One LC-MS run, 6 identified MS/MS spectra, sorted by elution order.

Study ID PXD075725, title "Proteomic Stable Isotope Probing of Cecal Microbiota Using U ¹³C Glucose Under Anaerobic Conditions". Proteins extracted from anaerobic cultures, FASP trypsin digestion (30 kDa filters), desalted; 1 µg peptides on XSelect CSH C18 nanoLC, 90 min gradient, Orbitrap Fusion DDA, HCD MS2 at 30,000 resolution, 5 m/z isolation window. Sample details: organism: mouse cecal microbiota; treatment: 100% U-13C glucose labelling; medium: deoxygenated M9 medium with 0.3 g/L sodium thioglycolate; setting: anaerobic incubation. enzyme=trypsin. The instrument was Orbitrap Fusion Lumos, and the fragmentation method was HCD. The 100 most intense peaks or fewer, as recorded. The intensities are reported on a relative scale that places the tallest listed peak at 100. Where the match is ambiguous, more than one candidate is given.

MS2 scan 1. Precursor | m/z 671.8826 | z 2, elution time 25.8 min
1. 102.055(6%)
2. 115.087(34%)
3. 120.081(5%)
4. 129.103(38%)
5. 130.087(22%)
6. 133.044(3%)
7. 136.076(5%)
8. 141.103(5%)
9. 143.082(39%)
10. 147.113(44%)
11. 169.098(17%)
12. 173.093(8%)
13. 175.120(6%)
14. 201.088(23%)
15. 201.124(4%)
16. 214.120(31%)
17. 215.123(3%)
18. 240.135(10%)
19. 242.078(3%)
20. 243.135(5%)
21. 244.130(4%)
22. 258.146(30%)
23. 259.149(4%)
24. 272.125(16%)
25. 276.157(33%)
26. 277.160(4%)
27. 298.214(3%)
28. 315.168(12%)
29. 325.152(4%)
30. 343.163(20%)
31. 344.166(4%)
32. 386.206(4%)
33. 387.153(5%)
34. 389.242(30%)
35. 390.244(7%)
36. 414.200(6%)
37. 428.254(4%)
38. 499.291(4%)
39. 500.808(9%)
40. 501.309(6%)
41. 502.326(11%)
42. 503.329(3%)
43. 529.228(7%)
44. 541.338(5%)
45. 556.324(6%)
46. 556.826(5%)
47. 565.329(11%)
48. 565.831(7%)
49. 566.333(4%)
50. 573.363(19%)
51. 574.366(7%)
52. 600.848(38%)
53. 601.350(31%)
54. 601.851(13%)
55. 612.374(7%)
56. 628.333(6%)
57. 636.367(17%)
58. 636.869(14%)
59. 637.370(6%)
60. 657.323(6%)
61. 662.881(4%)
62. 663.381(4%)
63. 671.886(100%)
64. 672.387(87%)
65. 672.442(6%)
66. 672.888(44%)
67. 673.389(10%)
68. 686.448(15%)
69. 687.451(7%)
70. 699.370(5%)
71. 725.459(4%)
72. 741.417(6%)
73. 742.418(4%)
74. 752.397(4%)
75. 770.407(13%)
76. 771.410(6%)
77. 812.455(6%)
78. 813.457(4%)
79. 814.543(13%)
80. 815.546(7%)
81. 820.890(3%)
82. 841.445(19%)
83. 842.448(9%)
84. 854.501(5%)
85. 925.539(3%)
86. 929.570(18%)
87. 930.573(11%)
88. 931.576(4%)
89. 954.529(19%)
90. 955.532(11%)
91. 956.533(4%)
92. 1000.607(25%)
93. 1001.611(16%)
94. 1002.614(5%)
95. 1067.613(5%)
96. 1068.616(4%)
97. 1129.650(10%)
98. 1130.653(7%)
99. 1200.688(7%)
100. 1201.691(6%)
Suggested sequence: AAAEADKIAILEK (99%)
Molecular formula: C59H103N15O20
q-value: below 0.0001
Fragment annotation: 102.055 -> imm E; 115.087 -> a(2); 129.103 -> y(1)-H2O; 130.087 -> y(1)-NH3; 143.082 -> b(2); 147.113 -> y(1); 173.093 -> AE-CO internal; 201.088 -> AE internal; 214.120 -> b(3); 215.123 -> b(3) iso1; 243.135 -> LE internal; 244.130 -> DK internal; 258.146 -> y(2)-H2O; 259.149 -> y(2)-H2O iso1; 272.125 -> AAE internal; 276.157 -> y(2); 277.160 -> y(2) iso1; 298.214 -> IAI internal; 315.168 -> a(4); 325.152 -> b(4)-H2O; 343.163 -> b(4); 344.166 -> b(4) iso1; 386.206 -> a(5); 387.153 -> AEAD internal; 389.242 -> y(3); 390.244 -> y(3) iso1; 414.200 -> b(5); 428.254 -> ADKI internal; 500.808 -> y(9)++; 501.309 -> y(9)++ iso1; 502.326 -> y(4); 503.329 -> y(4) iso1; 529.228 -> b(6); 556.324 -> y(10)-H2O++; 556.826 -> y(10)-H2O++ iso1; 565.329 -> y(10)++; 565.831 -> y(10)++ iso1; 566.333 -> y(10)++ iso2; 573.363 -> y(5); 574.366 -> y(5) iso1; 600.848 -> y(11)++; 601.350 -> y(11)++ iso1; 601.851 -> y(11)++ iso2; 636.367 -> y(12)++; 636.869 -> y(12)++ iso1; 637.370 -> y(12)++ iso2; 657.323 -> b(7); 662.881 -> prec-H2O++; 663.381 -> prec-H2O++ iso1; 671.886 -> prec++; 672.387 -> prec++ iso1; 672.888 -> prec++ iso2; 673.389 -> prec++ iso3; 686.448 -> y(6); 687.451 -> y(6) iso1; 742.418 -> a(8); 752.397 -> b(8)-H2O; 770.407 -> b(8); 771.410 -> b(8) iso1; 814.543 -> y(7); 815.546 -> y(7) iso1; 841.445 -> b(9); 842.448 -> b(9) iso1; 929.570 -> y(8); 930.573 -> y(8) iso1; 931.576 -> y(8) iso2; 954.529 -> b(10); 955.532 -> b(10) iso1; 956.533 -> b(10) iso2; 1000.607 -> y(9); 1001.611 -> y(9) iso1; 1002.614 -> y(9) iso2; 1067.613 -> b(11); 1068.616 -> b(11) iso1; 1129.650 -> y(10); 1130.653 -> y(10) iso1; 1200.688 -> y(11); 1201.691 -> y(11) iso1

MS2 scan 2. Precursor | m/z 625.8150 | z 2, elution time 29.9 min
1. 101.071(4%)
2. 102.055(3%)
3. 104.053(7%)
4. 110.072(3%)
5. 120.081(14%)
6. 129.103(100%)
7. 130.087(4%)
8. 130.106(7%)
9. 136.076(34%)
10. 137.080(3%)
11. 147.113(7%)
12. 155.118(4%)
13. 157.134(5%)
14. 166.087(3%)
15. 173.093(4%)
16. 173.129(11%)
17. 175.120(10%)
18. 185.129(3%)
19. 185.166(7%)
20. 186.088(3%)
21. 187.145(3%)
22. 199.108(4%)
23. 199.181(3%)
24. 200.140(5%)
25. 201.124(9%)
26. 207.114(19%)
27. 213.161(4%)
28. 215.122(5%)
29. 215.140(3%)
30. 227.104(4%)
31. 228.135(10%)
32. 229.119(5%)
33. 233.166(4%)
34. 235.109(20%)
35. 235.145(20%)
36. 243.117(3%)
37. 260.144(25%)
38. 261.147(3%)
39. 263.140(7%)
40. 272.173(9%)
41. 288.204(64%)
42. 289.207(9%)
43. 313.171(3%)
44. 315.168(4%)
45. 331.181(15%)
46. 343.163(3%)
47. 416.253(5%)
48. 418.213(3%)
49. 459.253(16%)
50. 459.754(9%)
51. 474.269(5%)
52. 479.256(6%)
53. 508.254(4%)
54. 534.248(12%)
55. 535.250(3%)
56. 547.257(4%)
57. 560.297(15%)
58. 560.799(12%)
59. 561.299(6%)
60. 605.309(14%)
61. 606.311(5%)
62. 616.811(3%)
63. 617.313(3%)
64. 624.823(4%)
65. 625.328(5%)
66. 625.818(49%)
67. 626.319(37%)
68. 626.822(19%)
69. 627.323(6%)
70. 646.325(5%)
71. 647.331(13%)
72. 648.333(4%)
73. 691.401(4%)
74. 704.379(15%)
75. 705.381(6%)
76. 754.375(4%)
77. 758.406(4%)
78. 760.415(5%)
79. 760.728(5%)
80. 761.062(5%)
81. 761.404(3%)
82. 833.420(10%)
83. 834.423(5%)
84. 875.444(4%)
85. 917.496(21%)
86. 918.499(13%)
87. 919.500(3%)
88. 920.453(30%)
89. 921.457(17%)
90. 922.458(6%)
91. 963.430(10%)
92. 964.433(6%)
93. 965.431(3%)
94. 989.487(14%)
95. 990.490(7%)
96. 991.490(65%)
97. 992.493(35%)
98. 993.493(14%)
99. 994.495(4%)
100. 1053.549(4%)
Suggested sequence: MKASEVMADLR (99%)
Molecular formula: C51H91N15O17S2
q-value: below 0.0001
Fragment annotation: 102.055 -> imm E; 104.053 -> imm M; 175.120 -> y(1); 243.117 -> b(2)-NH3; 260.144 -> b(2); 261.147 -> b(2) iso1; 288.204 -> y(2); 289.207 -> y(2) iso1; 313.171 -> b(3)-H2O; 331.181 -> b(3); 418.213 -> b(4); 474.269 -> y(4); 547.257 -> b(5); 560.297 -> y(10)++; 560.799 -> y(10)++ iso1; 561.299 -> y(10)++ iso2; 605.309 -> y(5); 606.311 -> y(5) iso1; 616.811 -> prec-H2O++; 617.313 -> prec-H2O++ iso1; 625.818 -> prec++; 626.319 -> prec++ iso1; 626.822 -> prec++ iso2; 627.323 -> prec++ iso3; 646.325 -> b(6); 704.379 -> y(6); 705.381 -> y(6) iso1; 833.420 -> y(7); 834.423 -> y(7) iso1; 920.453 -> y(8); 921.457 -> y(8) iso1; 922.458 -> y(8) iso2; 963.430 -> b(9); 964.433 -> b(9) iso1; 965.431 -> b(9) iso2; 991.490 -> y(9); 992.493 -> y(9) iso1; 993.493 -> y(9) iso2; 994.495 -> y(9) iso3

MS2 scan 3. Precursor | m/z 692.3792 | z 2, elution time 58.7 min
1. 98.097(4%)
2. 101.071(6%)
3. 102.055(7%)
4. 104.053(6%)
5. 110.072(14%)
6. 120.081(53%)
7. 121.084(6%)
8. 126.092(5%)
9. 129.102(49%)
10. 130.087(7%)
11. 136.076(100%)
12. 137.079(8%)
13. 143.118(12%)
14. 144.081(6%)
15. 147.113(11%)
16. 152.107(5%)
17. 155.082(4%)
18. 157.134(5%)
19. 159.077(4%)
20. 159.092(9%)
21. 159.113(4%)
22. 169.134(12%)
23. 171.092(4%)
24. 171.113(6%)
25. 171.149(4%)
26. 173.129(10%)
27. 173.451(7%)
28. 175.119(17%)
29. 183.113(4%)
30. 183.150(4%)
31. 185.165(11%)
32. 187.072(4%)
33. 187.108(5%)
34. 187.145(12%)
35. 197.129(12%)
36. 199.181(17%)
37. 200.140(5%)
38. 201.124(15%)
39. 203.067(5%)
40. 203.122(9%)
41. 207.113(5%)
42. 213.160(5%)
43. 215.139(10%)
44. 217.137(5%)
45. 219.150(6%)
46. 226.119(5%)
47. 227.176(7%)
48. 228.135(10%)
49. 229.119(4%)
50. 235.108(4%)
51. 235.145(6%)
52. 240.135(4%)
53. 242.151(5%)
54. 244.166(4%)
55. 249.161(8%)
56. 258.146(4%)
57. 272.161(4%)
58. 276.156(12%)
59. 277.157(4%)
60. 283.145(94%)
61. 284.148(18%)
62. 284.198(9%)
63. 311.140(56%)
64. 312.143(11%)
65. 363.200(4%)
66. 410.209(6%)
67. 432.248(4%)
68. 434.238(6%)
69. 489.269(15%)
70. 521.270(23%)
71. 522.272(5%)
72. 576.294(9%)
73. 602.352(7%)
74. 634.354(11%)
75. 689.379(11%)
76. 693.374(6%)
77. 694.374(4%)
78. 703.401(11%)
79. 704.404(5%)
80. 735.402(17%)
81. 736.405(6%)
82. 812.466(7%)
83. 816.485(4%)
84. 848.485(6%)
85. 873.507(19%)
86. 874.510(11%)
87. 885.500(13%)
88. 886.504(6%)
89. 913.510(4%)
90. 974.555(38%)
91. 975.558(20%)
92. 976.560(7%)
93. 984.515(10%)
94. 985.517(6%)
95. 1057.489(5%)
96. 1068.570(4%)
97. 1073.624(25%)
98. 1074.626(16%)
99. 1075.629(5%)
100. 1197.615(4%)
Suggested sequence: YFVTGLTLGGVKE (99%)
Molecular formula: C65H102N14O19
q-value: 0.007
Fragment annotation: 102.055 -> imm E; 120.081 -> imm F; 121.084 -> imm F iso1; 136.076 -> imm Y; 137.079 -> imm Y iso1; 143.118 -> GL-CO internal; 159.077 -> TG internal; 171.113 -> GL internal; 173.129 -> VT-CO internal; 183.113 -> VT-H2O internal; 187.145 -> LT-CO internal; 197.129 -> LT-H2O internal; 201.124 -> VT internal; 215.139 -> LT internal; 228.135 -> LGG internal; 258.146 -> y(2)-H2O; 272.161 -> TGL internal; 276.156 -> y(2); 277.157 -> y(2) iso1; 283.145 -> a(2); 284.148 -> a(2) iso1; 311.140 -> b(2); 312.143 -> b(2) iso1; 410.209 -> b(3); 432.248 -> y(4); 489.269 -> y(5); 602.352 -> y(6); 703.401 -> y(7); 704.404 -> y(7) iso1; 816.485 -> y(8); 873.507 -> y(9); 874.510 -> y(9) iso1; 974.555 -> y(10); 975.558 -> y(10) iso1; 976.560 -> y(10) iso2; 1073.624 -> y(11); 1074.626 -> y(11) iso1; 1075.629 -> y(11) iso2

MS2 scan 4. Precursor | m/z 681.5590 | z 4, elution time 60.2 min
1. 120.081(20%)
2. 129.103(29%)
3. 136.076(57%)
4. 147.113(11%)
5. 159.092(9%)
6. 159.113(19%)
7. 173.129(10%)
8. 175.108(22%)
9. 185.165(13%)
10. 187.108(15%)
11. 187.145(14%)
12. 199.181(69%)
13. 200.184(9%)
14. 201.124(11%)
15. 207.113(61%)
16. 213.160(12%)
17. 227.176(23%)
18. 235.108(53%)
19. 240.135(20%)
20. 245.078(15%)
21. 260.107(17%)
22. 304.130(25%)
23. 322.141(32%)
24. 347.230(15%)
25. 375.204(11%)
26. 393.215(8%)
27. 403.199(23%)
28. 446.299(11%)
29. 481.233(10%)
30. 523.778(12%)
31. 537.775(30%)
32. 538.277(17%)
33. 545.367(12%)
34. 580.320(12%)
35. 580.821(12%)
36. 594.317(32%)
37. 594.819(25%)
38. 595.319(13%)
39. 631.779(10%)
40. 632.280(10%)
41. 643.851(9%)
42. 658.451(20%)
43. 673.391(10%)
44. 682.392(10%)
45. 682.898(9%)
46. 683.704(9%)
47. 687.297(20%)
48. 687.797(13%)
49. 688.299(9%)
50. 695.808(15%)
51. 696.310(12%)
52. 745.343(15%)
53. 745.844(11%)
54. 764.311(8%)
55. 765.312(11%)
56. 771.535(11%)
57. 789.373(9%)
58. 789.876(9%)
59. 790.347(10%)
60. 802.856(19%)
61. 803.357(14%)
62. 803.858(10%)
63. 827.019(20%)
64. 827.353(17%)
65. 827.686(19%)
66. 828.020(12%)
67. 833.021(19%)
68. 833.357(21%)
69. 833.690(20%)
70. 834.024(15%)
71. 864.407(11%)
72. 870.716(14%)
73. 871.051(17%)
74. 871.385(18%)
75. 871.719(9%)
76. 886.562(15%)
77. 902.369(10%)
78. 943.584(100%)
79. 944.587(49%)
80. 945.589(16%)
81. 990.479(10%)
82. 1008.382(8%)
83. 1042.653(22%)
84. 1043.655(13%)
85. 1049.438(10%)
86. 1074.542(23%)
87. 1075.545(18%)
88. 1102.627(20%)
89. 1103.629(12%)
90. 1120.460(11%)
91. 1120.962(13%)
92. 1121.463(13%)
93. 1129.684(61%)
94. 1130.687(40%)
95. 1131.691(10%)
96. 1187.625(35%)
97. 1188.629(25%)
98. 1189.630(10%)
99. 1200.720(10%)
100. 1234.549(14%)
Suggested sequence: LLEKFEDDEDVQNVFHNMKEED (99%)
Molecular formula: C117H175N29O44S
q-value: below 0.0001
Fragment annotation: 120.081 -> imm F; 199.181 -> a(2); 200.184 -> a(2) iso1; 227.176 -> b(2); 245.078 -> y(2)-H2O; 631.779 -> y(10)++; 632.280 -> y(10)++ iso1; 687.297 -> y(11)-NH3++; 687.797 -> y(11)-NH3++ iso1; 688.299 -> y(11)-NH3++ iso2; 695.808 -> y(11)++; 696.310 -> y(11)++ iso1; 745.343 -> y(12)++; 745.844 -> y(12)++ iso1; 765.312 -> y(6); 802.856 -> y(13)++; 803.357 -> y(13)++ iso1; 803.858 -> y(13)++ iso2; 833.021 -> y(20)+++; 833.357 -> y(20)+++ iso1; 833.690 -> y(20)+++ iso2; 834.024 -> y(20)+++ iso3; 870.716 -> y(21)+++; 871.051 -> y(21)+++ iso1; 871.385 -> y(21)+++ iso2; 871.719 -> y(21)+++ iso3; 902.369 -> y(7); 990.479 -> b(8); 1049.438 -> y(8); 1120.460 -> y(18)++; 1120.962 -> y(18)++ iso1; 1121.463 -> y(18)++ iso2; 1234.549 -> b(10)
Apparently also in the isolation window: YASVGDIIVVTVK, 2+, precursor 682.39. Ions: 147.113 -> y(1); 235.108 -> b(2); 322.141 -> b(3); 347.230 -> y(3); 446.299 -> y(4); 545.367 -> y(5); 658.451 -> y(6); 771.535 -> y(7); 886.562 -> y(8); 943.584 -> y(9); 1042.653 -> y(10); 1129.684 -> y(11); 1200.720 -> y(12)

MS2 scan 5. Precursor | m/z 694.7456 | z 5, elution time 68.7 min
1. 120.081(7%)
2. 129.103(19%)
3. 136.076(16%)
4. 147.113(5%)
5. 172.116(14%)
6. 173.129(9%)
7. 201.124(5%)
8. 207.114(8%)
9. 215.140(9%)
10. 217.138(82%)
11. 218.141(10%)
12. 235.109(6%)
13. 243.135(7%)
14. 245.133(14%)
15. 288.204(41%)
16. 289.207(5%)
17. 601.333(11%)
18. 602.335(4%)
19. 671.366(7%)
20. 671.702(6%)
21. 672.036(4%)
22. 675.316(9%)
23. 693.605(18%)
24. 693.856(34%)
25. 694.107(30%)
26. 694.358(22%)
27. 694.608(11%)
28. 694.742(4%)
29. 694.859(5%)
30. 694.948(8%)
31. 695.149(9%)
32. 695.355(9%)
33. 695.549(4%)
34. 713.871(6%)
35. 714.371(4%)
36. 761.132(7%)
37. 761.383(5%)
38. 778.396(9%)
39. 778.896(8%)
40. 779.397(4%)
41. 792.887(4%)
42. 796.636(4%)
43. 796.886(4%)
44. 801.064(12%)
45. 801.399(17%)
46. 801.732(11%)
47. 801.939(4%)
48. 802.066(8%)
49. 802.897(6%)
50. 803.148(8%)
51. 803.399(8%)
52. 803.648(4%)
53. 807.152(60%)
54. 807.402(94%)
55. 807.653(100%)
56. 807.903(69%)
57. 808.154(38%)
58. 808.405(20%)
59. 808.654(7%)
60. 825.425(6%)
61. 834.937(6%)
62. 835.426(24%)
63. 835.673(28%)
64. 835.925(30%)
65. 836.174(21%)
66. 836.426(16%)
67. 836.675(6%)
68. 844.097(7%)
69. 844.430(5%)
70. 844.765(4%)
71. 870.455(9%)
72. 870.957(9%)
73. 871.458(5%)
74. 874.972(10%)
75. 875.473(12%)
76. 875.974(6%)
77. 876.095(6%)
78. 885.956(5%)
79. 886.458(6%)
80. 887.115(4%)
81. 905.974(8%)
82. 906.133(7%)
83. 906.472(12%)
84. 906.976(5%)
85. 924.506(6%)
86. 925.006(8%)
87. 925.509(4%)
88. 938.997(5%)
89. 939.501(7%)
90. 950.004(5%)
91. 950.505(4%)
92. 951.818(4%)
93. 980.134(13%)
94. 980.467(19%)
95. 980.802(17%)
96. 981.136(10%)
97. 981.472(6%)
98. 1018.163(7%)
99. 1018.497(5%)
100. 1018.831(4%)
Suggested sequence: MIGQGMHGFVGNNDIKFDDLDKVLSHPTDLR (99%)
Molecular formula: C151H237N43O47S2
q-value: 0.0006
Fragment annotation: 120.081 -> imm F; 217.138 -> a(2); 218.141 -> a(2) iso1; 245.133 -> b(2); 288.204 -> y(2); 289.207 -> y(2) iso1; 601.333 -> y(5); 602.335 -> y(5) iso1; 671.366 -> y(17)+++; 671.702 -> y(17)+++ iso1; 672.036 -> y(17)+++ iso2; 825.425 -> y(7); 885.956 -> y(15)++; 886.458 -> y(15)++ iso1; 950.004 -> y(16)++; 950.505 -> y(16)++ iso1

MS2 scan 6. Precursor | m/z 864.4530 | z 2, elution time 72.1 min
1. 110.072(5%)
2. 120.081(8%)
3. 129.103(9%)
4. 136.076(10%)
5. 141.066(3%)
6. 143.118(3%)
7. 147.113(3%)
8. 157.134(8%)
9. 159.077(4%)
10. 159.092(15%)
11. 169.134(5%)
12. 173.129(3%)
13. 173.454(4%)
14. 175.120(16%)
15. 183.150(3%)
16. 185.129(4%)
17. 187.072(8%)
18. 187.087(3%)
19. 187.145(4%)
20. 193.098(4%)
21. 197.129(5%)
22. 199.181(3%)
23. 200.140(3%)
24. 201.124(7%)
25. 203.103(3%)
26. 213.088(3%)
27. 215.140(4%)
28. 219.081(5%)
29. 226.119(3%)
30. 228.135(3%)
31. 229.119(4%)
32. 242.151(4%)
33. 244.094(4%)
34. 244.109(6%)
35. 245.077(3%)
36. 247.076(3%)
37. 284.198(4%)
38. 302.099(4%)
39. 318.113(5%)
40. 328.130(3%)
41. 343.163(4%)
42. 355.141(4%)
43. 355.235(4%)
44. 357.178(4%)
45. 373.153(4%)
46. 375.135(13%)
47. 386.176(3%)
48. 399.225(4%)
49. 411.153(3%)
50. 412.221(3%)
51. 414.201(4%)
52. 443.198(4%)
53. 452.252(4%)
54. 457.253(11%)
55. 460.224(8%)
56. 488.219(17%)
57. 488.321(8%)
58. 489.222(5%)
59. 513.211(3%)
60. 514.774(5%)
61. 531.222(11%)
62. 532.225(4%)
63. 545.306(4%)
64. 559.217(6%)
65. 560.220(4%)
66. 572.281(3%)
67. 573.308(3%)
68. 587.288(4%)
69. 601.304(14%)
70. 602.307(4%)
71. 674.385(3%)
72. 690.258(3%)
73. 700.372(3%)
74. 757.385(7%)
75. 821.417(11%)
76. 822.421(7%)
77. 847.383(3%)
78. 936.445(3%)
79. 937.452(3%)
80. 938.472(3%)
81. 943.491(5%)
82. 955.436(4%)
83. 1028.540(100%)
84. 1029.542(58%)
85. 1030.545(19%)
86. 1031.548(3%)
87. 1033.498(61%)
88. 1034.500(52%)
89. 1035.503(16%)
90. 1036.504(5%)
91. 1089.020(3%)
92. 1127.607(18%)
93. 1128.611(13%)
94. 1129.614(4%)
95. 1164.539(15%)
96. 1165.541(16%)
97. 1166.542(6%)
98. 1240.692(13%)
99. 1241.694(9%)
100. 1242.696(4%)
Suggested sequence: DMAGLLVPQEADTLVR (99%)
Molecular formula: C74H126N20O25S
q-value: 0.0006
Fragment annotation: 175.120 -> y(1); 219.081 -> a(2); 242.151 -> AGL internal; 247.076 -> b(2); 284.198 -> GLL internal; 318.113 -> b(3); 355.235 -> AGLL internal; 375.135 -> b(4); 460.224 -> a(5); 488.219 -> b(5); 488.321 -> y(4); 489.222 -> b(5) iso1; 514.774 -> y(9)++; 573.308 -> a(6); 601.304 -> b(6); 602.307 -> b(6) iso1; 674.385 -> y(6); 700.372 -> b(7); 1028.540 -> y(9); 1029.542 -> y(9) iso1; 1030.545 -> y(9) iso2; 1031.548 -> y(9) iso3; 1127.607 -> y(10); 1128.611 -> y(10) iso1; 1129.614 -> y(10) iso2; 1240.692 -> y(11); 1241.694 -> y(11) iso1; 1242.696 -> y(11) iso2